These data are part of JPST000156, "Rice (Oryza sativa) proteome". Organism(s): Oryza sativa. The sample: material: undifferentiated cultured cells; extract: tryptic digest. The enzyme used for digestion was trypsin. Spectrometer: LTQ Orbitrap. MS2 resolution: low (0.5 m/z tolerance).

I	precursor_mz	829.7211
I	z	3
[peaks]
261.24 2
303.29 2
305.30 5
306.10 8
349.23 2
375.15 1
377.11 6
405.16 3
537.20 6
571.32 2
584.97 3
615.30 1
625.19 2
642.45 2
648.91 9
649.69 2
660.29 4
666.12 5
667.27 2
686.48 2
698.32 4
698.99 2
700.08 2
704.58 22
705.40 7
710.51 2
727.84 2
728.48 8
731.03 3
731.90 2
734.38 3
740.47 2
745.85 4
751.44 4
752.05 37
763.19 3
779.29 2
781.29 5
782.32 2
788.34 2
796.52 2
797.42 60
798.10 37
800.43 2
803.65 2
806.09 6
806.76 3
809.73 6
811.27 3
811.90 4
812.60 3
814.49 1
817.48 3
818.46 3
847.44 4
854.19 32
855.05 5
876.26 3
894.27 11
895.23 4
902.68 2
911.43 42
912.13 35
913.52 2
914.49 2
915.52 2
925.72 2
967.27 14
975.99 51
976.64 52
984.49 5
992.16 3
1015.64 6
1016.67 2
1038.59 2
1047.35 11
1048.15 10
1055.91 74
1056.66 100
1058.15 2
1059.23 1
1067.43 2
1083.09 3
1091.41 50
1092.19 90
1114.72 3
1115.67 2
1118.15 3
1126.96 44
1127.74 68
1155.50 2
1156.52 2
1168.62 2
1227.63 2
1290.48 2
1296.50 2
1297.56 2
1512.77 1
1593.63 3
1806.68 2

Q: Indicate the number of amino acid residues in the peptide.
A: 23 residues in total.

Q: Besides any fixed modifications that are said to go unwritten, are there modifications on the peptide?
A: Reportable modification: yes; carbamidomethylation on C5.

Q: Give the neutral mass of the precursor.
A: A neutral mass of 2486.141 Da follows from (m/z − 1.00728) × 3.

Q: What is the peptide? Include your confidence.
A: {"AYAAC[Carbamidomethyl]EDLPSLGAALHYTYDASK": "almost certain"}

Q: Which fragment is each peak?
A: y3 at 305.30; y7 at 847.44; y8 at 984.49; y10++ at 584.97; y12 at 1296.50; y12++ at 648.91; y15 at 1593.63; y15++ at 797.42; y16++ at 854.19; y17++ at 911.43; y18++ at 975.99; y19++ at 1055.91; y19+++ at 704.58; y20++ at 1091.41; y21++ at 1126.96; b3 at 306.10; b4 at 377.11; b5 at 537.20; b6 at 666.12; b7 at 781.29; b8 at 894.27; b13++ at 660.29; b20++ at 1092.19; b21++ at 1127.74; y15-H2O++ at 788.34; b7-H2O at 763.19; b8-H2O at 876.26; b16-H2O++ at 811.90; y21+++ or b15++ at 752.05; y18-H2O++ or y8-NH3 at 967.27; y19-H2O++ or y19-NH3++ at 1047.35; b7 M+1 at 782.32; b8 M+1 at 895.23; y12 M+1 at 1297.56

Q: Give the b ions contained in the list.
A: b3, b4, b5, b6, b7, b8, b13, b20 and b21.

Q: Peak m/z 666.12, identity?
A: The ion b6 accounts for m/z 666.12: the first 6 residues (AYAACE), charge 1+.

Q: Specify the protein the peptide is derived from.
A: Auxin-induced protein (OJ1191_A10.104, A0A5S6R8N9), residues 39 to 61; it is shared, with other genes numbering 1.

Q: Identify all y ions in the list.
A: y3, y7, y8, y10, y12, y15, y16, y17, y18, y19, y20 and y21.